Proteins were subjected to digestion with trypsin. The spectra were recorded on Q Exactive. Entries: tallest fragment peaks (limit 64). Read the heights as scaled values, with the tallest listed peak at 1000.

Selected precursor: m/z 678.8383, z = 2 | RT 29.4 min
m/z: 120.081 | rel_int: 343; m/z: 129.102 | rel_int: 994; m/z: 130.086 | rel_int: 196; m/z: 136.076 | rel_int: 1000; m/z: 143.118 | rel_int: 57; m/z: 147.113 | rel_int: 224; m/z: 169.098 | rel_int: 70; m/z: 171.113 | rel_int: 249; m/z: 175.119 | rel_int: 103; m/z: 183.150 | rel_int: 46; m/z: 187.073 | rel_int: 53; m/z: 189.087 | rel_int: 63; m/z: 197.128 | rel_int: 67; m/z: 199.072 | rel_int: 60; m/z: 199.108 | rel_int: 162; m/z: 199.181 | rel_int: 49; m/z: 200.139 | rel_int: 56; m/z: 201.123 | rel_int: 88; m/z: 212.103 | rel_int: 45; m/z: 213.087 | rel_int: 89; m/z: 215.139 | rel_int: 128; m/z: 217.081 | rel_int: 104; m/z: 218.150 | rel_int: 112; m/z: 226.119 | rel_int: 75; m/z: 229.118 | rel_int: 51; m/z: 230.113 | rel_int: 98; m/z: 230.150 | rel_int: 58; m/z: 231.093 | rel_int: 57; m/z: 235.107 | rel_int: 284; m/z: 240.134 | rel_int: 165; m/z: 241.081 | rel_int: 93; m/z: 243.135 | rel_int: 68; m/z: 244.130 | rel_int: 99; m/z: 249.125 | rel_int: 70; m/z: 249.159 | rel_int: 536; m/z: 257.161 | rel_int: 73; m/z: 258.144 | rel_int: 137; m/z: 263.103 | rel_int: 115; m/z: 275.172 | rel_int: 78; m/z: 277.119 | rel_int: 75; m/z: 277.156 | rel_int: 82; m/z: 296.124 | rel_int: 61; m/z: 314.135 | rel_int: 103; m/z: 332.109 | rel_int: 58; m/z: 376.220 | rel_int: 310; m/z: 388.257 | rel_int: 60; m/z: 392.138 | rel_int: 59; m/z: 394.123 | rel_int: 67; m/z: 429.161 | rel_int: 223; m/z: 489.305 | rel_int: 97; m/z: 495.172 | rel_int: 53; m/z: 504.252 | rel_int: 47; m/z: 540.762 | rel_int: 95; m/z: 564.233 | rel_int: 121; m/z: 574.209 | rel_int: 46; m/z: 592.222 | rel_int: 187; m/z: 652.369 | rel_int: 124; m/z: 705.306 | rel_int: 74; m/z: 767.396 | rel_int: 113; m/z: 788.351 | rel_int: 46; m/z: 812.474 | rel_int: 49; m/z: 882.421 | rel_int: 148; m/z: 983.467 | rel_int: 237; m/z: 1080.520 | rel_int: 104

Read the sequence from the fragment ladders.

Precursor m/z 678.8383, charge 2+, neutral mass 1355.662 Da.

y ions in order from the C-terminus, measured from water plus a proton (19.018):
y1 147.113: +128.095 = K
y2 275.172: +128.059 = Q
y3 376.220: +101.048 = T
y4 489.305: +113.085 = L/I
y5 652.369: +163.064 = Y
y6 767.396: +115.027 = D
y7 882.421: +115.025 = D
y8 983.467: +101.046 = T
y9 1080.520: +97.053 = P
Spacing between the final y ion and MH+: 276.15 = a mass that would fit L/I + Y

b ions read from the N-terminal end; the starting point is a proton (1.007):
b2 277.156: +276.149 = a mass that would fit L/I + Y
b? 705.306: +428.150 = a stretch that the mass alone does not identify

Combined: {276.149}PTDDYLTQK. These steps give only the mass of each gap. Mass does not tell L from I, so L stands for either.

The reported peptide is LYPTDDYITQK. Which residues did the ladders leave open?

LY weighs 276.147, for the gap of 276.149.
Total: 1355.661 Da calculated, 1355.662 Da from the precursor.

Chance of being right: 99%
Marked peaks:
129.102  y1-H2O
130.086  y1-NH3
136.076  imm Y
147.113  y1
249.159  a2
257.161  y2-H2O
258.144  y2-NH3
275.172  y2
277.156  b2
296.124  PTD-H2O internal
314.135  PTD internal
332.109  TDD internal
376.220  y3
394.123  DDY internal
429.161  PTDD internal
489.305  y4
495.172  TDDY internal
540.762  y9^2+
592.222  PTDDY internal
652.369  y5
705.306  b6
767.396  y6
882.421  y7
983.467  y8
1080.520  y9